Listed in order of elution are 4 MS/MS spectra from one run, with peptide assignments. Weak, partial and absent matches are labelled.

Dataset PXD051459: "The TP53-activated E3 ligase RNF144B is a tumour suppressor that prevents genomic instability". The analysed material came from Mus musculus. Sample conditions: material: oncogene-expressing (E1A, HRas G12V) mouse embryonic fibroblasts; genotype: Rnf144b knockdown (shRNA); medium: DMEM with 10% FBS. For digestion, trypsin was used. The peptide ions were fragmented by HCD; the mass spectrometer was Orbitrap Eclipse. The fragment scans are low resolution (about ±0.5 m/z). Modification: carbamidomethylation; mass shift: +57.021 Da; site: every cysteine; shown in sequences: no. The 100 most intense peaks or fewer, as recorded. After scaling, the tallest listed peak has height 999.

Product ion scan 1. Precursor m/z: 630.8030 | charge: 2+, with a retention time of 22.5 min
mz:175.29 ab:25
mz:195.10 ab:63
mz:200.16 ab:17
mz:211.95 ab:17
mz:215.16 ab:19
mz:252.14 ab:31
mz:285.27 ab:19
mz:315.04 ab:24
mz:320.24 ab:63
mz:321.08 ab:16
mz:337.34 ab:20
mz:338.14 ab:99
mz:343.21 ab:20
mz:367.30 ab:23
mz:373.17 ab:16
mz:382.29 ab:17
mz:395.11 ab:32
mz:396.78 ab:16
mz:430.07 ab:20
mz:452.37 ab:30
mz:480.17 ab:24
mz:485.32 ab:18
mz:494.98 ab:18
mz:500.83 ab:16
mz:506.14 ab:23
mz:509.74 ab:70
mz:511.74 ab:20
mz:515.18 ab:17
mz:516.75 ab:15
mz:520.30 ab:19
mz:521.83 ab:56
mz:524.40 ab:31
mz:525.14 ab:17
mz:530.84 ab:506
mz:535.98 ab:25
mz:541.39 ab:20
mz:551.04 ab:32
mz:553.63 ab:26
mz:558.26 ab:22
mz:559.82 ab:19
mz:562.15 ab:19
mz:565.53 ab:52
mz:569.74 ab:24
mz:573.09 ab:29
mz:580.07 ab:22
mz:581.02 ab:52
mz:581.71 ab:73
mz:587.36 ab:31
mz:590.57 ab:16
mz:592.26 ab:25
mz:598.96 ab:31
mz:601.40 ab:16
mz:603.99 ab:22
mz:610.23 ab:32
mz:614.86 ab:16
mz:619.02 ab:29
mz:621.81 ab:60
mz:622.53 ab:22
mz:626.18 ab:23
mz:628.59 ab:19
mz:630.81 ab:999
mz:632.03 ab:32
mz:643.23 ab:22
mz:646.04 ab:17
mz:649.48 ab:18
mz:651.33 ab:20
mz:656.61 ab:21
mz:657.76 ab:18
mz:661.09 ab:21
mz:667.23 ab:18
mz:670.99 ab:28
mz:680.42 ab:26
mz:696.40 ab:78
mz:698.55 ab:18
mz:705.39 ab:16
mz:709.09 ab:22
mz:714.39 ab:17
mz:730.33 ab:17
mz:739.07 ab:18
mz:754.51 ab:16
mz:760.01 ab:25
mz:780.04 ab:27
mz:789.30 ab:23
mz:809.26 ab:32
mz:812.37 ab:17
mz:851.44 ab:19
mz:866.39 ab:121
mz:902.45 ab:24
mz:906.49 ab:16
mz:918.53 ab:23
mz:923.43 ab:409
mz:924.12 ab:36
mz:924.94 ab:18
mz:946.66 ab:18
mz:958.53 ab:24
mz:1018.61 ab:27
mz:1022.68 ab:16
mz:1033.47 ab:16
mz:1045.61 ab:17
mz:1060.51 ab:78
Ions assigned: y(4) (581.02), y(5) (696.40), y(7) (866.39), y(8) (923.43), y(9) (1060.51), y(9)^2 (530.84), b(3) (338.14), b(4) (395.11), b(5) (452.37), b(6) (565.53), b(7) (680.42), y(9)-18^2 (521.83), b(3)-18 (320.24), a(4) (367.30), parent-18^2 (621.81)
Candidates:
1) SLHGGIDQYDR (0.99)

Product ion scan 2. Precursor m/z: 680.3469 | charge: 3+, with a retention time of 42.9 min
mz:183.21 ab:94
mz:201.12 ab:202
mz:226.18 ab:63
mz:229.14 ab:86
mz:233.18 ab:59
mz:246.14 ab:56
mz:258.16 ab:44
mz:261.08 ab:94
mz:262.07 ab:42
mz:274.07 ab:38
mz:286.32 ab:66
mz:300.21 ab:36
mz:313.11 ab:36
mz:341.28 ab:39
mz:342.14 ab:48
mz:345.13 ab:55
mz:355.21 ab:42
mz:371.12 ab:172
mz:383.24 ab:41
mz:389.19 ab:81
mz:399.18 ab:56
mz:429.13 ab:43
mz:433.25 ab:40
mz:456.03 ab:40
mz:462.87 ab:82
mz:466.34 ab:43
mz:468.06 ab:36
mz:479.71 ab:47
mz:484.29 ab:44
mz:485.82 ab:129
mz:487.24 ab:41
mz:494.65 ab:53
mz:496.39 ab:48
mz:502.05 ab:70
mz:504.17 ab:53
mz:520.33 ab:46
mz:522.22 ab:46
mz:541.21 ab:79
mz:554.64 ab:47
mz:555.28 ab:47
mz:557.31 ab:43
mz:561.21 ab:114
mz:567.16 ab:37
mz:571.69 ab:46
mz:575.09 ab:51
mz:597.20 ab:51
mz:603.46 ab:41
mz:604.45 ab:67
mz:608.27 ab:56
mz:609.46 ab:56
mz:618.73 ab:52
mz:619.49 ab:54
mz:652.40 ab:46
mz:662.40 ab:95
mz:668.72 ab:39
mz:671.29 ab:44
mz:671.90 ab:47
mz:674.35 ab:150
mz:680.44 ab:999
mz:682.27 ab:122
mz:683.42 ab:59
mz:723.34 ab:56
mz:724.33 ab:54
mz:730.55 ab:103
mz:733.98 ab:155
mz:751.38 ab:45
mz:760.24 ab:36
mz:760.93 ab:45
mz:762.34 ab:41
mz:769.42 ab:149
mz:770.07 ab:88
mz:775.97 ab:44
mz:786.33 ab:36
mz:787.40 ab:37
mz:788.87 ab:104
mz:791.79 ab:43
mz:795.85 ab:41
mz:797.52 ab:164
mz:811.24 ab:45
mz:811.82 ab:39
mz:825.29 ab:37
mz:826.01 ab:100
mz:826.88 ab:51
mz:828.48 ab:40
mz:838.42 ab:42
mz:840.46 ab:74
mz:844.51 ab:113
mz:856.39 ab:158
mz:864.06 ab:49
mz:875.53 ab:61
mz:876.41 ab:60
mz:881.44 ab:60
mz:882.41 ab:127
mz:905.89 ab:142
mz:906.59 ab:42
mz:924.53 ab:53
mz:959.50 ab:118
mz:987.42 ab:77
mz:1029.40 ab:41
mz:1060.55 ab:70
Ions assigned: y(4) (496.39), y(7) (797.52), y(13)^2 (733.98), y(14)^2 (769.42), y(15)^2 (826.01), y(16)^2 (905.89), y(16)^3 (604.45), b(2) (229.14), b(3) (389.19), b(6) (674.35), b(8)^2 (466.34), b(3)-18 (371.12), b(4)-18 (484.29), a(2) (201.12)
Candidates:
1) EVCLATEKPTIN(+0.98)GEAIHR (0.75)
2) something unlisted (0.25)

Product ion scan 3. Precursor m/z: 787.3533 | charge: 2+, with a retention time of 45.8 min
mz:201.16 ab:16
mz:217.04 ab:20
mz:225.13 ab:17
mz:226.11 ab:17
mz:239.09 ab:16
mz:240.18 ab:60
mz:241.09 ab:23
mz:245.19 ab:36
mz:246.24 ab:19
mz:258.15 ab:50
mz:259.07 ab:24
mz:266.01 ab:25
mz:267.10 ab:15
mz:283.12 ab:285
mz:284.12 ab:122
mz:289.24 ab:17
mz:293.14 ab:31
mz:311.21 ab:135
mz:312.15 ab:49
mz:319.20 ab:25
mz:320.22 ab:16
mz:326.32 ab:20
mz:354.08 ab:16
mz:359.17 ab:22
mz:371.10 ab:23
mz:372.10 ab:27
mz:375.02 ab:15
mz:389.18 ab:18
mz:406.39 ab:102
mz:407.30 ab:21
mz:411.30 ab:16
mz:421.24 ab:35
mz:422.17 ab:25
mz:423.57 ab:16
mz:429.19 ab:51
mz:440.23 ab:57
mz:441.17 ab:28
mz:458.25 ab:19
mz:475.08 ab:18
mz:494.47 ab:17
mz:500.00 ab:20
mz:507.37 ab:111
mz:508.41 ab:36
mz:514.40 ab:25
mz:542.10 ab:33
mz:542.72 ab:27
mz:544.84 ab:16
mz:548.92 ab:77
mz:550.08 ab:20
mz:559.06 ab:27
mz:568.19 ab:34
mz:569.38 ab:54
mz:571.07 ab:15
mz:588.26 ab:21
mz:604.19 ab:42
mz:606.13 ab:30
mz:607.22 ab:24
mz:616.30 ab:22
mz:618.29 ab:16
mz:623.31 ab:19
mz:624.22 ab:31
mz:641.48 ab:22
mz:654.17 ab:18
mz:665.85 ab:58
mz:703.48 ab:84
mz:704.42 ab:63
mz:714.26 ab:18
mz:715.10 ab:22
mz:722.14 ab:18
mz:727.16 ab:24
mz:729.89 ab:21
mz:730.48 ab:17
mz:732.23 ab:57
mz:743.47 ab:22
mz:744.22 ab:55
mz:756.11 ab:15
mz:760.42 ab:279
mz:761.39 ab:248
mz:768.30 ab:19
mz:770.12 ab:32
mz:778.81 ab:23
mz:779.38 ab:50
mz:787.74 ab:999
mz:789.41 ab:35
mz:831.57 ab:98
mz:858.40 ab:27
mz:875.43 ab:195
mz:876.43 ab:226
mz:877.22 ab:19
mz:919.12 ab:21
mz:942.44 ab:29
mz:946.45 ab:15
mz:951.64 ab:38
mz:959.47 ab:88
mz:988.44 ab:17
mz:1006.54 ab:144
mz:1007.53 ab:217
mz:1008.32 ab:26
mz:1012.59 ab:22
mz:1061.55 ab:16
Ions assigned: y(3) (319.20), y(4) (406.39), y(5) (507.37), y(7) (703.48), y(8) (760.42), y(9) (875.43), y(10) (1006.54), b(2) (311.21), b(3) (440.23), y(2)-17 (245.19), y(4)-17 (389.18), y(8)-17 (743.47), y(10)-18 (988.44), b(2)-18 (293.14), a(2) (283.12), y(4) isotope (407.30), y(5) isotope (508.41)
Candidates:
1) FYEQMN(+0.98)GPVTSGSR (0.90)

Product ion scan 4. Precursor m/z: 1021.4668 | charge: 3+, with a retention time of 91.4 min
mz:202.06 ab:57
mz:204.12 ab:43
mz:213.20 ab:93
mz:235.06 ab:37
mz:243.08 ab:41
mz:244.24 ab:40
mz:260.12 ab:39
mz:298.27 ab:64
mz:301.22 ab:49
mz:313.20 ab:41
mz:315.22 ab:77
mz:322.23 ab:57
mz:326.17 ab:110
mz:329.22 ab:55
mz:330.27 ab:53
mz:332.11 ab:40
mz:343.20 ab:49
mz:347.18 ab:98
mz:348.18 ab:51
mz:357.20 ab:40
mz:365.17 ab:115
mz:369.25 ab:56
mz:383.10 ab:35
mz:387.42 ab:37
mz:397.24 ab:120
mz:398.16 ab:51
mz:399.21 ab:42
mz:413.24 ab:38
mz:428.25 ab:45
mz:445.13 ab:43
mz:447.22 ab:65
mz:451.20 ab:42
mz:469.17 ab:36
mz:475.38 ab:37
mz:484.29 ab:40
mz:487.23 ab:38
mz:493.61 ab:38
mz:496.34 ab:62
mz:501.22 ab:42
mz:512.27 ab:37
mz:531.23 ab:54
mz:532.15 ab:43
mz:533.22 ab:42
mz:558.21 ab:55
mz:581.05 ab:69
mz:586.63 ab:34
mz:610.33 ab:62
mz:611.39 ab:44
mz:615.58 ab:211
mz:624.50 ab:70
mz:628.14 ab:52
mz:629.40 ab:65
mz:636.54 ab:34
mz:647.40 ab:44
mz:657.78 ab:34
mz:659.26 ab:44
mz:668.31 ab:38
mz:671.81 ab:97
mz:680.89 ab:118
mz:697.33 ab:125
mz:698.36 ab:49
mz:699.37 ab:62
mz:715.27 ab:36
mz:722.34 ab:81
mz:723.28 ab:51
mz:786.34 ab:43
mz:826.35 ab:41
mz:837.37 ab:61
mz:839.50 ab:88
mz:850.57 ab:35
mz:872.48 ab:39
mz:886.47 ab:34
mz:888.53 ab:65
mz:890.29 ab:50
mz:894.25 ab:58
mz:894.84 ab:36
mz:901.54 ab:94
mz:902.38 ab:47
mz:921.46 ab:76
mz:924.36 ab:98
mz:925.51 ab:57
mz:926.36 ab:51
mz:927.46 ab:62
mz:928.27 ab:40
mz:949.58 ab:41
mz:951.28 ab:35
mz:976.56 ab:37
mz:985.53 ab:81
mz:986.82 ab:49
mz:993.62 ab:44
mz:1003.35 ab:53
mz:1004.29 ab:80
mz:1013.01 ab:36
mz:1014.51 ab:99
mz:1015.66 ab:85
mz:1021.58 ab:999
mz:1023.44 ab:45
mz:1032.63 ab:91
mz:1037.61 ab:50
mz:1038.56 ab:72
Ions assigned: y(2) (204.12), y(3) (332.11), y(4) (447.22), y(5) (610.33), y(6) (697.33), y(7) (826.35), y(8) (927.46), y(9) (1014.51), b(6) (699.37), b(8) (901.54), b(9) (1032.63), b(10)^2 (581.05), b(11)^2 (624.50), b(12)^2 (680.89), b(16)^2 (894.84), y(6) isotope (698.36), b(8) isotope (902.38), y(8) isotope (928.27)
Candidates:
1) RPNLFASDMQSLLENAEMSTESYDQGK isolated at M+1 (0.95)